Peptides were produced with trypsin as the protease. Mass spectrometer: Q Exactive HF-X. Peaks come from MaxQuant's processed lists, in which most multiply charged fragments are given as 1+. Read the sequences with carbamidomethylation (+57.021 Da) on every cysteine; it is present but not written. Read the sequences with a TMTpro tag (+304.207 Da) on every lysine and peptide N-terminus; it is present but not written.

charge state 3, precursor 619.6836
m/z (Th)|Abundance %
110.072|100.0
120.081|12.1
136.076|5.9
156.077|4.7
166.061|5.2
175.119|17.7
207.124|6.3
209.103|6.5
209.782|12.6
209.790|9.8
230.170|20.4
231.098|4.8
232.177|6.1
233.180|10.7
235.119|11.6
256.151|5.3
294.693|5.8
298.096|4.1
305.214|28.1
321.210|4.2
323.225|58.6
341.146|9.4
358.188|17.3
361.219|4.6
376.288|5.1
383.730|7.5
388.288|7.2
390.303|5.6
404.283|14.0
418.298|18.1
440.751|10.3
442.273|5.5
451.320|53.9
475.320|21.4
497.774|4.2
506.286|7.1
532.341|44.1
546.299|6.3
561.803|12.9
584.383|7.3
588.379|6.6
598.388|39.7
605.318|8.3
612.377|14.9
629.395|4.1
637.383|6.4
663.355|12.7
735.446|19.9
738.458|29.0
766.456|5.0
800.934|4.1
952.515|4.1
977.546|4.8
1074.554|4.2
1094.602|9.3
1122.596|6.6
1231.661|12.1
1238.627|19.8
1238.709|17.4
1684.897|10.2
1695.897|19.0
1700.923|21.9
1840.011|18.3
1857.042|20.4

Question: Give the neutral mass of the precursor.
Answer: The value is 1856.029 Da, the product of (m/z − 1.00728) and 3.

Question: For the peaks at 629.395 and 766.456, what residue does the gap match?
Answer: Subtraction gives 137.061, which matches the residue mass of histidine (H) (137.059).

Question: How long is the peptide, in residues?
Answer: 10 amino acid residues.

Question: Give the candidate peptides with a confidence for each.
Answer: INPHNNQHFK
P(correct): 99%

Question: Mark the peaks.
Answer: 110.072 -> immonium H | 120.081 -> immonium F | 207.124 -> int. PH-28 | 235.119 -> int. PH | 305.214 -> cleaved tag | 383.730 -> b4^2 | 390.303 -> a1 | 418.298 -> b1 | 440.751 -> b5^2 | 451.320 -> y1 | 497.774 -> b6^2 | 532.341 -> b2 | 546.299 -> y6^2 | 561.803 -> b7^2 | 598.388 -> y2 | 629.395 -> b3 | 663.355 -> y8^2 | 735.446 -> y3 | 738.458 -> a4 | 766.456 -> b4 | 977.546 -> y5 | 1094.602 -> a7 | 1122.596 -> b7 | 1857.042 -> prec

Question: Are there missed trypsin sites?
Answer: None were missed.

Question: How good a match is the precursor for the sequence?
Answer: Calculated m/z: 619.6840; error: -0.7 ppm.